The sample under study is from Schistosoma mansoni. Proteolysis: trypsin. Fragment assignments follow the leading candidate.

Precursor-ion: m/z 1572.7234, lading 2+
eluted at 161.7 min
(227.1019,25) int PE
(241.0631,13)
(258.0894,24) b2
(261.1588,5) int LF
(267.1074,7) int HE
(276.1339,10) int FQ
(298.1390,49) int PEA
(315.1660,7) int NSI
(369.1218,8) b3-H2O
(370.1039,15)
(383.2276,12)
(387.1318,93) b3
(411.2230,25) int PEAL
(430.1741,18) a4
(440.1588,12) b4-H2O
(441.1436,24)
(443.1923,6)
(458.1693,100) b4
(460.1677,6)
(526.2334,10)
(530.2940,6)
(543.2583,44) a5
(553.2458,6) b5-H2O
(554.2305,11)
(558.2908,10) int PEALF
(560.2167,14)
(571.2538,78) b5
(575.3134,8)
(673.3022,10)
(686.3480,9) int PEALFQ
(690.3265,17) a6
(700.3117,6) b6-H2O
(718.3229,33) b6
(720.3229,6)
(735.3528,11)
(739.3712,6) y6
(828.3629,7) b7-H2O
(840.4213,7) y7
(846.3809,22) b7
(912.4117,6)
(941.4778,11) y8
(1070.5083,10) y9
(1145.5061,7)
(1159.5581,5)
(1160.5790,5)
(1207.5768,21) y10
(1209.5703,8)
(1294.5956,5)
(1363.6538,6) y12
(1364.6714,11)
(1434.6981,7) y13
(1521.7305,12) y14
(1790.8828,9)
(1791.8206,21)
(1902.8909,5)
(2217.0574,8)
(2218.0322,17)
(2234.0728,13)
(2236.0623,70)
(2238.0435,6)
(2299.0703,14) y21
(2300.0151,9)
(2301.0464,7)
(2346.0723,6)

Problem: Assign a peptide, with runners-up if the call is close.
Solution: C[+57.0215]PEALFQPSFLGM[+15.9949]ESAGVHETTFNSIMK (confident)